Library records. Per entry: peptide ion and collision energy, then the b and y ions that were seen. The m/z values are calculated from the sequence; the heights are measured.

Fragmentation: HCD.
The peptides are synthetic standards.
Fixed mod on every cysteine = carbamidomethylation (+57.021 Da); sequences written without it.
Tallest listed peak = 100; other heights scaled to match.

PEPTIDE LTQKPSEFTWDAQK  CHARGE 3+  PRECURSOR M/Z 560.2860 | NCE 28
147.113 24 y1
215.139 50 b2
275.171 10 y2
324.161 10 y5^2+
343.198 5 b3
346.208 33 y3
374.685 19 y6^2+
392.714 7 b7^2+
448.219 10 y7^2+
461.235 52 y4
466.248 7 b8^2+
471.293 5 b4
516.772 10 b9^2+
604.783 19 y10^2+
647.315 100 y5
655.377 2 b6
667.325 5 b11^2+
668.830 45 y11^2+
732.859 31 y12^2+
748.362 90 y6
766.873 5 b13^2+
783.383 98 y13^2+
784.420 57 b7
895.431 29 y7
931.488 21 b8
1024.473 2 y8
1032.536 12 b9
1111.505 2 y9
1208.558 74 y10

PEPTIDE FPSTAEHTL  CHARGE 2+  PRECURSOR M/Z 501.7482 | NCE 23
132.102 4 y1
233.150 11 y2
245.128 22 b2
332.160 3 b3
370.208 3 y3
379.688 4 y7^2+
385.677 6 b7^2+
428.214 100 y8^2+
436.201 26 b8^2+
499.251 3 y4
570.288 8 y5
671.336 8 y6
758.368 53 y7
770.347 10 b7
855.421 18 y8

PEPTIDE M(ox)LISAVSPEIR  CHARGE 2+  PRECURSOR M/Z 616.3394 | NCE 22
175.119 1 y1
261.127 39 b2
288.203 3 y2
374.211 76 b3
461.243 9 b4
486.280 3 y9^2+
514.298 19 y4
532.280 9 b5
601.330 39 y5
631.348 13 b6
700.399 33 y6
718.380 6 b7
771.436 20 y7
858.468 100 y8
971.552 39 y9
1084.636 1 y10

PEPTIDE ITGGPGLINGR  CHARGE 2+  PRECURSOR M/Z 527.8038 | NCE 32
175.119 4 y1
215.139 26 b2
232.140 3 y2
272.160 1 b3
329.182 4 b4
346.183 13 y3
363.716 45 y7^2+
392.227 11 y8^2+
420.738 2 y9^2+
459.267 29 y4
471.262 7 y10^2+
483.256 4 b6
572.352 10 y5
596.340 2 b7
629.373 17 y6
726.426 36 y7
783.447 15 y8
840.469 100 y9
941.516 38 y10

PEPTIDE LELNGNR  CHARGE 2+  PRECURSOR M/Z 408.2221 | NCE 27
175.119 2 y1
243.134 39 b2
287.159 2 y5^2+
346.183 10 y3
356.218 1 b3
460.226 31 y4
573.310 100 y5
702.353 29 y6

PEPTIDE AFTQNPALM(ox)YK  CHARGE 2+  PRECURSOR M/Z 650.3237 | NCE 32
147.113 7 y1
219.113 40 b2
310.176 16 y2
320.160 12 b3
369.696 11 y6^2+
426.718 1 y7^2+
448.219 2 b4
457.212 28 y3
541.271 2 y9^2+
562.262 5 b5
570.296 17 y4
641.333 13 y5
738.385 100 y6
852.428 41 y7
980.487 8 y8
1081.535 14 y9

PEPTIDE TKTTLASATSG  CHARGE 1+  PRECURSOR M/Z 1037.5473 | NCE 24
545.329 30 b5
606.309 7 y7
616.366 55 b6
703.398 28 b7
774.436 100 b8
875.483 79 b9
962.515 50 b10